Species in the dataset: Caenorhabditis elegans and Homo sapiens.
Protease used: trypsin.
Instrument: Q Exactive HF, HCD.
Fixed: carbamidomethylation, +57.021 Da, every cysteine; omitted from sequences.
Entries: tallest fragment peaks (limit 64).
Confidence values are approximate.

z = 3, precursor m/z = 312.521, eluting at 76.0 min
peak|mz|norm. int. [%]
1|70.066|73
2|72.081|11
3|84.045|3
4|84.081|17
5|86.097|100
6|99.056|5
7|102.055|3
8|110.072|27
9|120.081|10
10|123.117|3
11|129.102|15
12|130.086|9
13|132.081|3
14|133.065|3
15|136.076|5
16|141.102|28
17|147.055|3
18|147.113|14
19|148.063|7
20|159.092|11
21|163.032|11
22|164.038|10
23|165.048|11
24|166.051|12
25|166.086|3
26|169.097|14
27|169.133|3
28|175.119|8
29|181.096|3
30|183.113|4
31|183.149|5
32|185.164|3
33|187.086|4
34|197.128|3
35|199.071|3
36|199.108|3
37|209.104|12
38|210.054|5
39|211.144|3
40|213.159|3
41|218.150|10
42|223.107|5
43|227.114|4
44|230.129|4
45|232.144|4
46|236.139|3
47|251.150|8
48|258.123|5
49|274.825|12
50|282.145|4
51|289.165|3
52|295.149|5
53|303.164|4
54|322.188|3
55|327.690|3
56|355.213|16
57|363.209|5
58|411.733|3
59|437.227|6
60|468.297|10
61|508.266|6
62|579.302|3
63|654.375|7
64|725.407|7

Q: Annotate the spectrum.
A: {"70.07": "imm P", "84.08": "imm K-NH3", "86.10": "imm L/I", "110.07": "imm H", "129.10": "y_1-H2O", "130.09": "y_1-NH3", "141.10": "int. PA-CO", "147.11": "y_1", "159.09": "imm W", "169.10": "int. PA", "183.15": "a_2", "209.10": "int. HA", "211.14": "b_2", "218.15": "y_2", "230.13": "int. AW-CO", "251.15": "int. LH", "258.12": "int. AW", "274.83": "y_7+++", "322.19": "int. LHA", "327.69": "y_5++", "355.21": "y_3", "363.21": "y_6++", "411.73": "y_7++", "437.23": "int. WLH", "468.30": "y_4", "508.27": "int. AWLH", "654.38": "y_5", "725.41": "y_6"}

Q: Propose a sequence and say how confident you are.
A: LPAWLHAK
Confidence: confident